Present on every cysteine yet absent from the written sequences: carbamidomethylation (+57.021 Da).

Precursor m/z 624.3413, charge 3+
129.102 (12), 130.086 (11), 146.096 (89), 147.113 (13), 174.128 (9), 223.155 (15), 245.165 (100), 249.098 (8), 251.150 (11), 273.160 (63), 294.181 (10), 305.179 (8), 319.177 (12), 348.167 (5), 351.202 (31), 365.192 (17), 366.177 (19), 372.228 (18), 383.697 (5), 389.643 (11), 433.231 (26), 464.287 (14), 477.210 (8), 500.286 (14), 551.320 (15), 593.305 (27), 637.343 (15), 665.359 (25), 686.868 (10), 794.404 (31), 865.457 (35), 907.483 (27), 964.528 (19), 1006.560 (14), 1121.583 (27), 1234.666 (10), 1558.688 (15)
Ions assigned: 129.102 y1-H2O | 130.086 y1-NH3 | 147.113 y1 | 223.155 internal HI-CO | 245.165 a2 | 251.150 internal HI | 273.160 b2 | 294.181 y2 | 319.177 b5(2+) | 351.202 y3 | 365.192 internal VQH | 366.177 internal HID | 372.228 b3 | 433.231 b7(2+) | 464.287 y4 | 500.286 b4 | 551.320 y5 | 637.343 b5 | 665.359 y6 | 794.404 y7 | 865.457 b7 | 907.483 y8 | 964.528 b8 | 1006.560 y9 | 1121.583 y10 | 1234.666 y11
Putative peptide: (+26)-VFVQHIDVLENSLGFK - high
Modifications: an acetaldehyde adduct on the N-terminus; Theoretical neutral mass: 1869.9989 Da; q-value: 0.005; Neutral mass: 1870.002 Da; Residues the ladder does not order: V1-F2

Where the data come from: The sample was taken from Rattus norvegicus. Experimental condition: method: nanoLC-MS/MS, data-dependent acquisition, label-free. Protein cleavage by trypsin.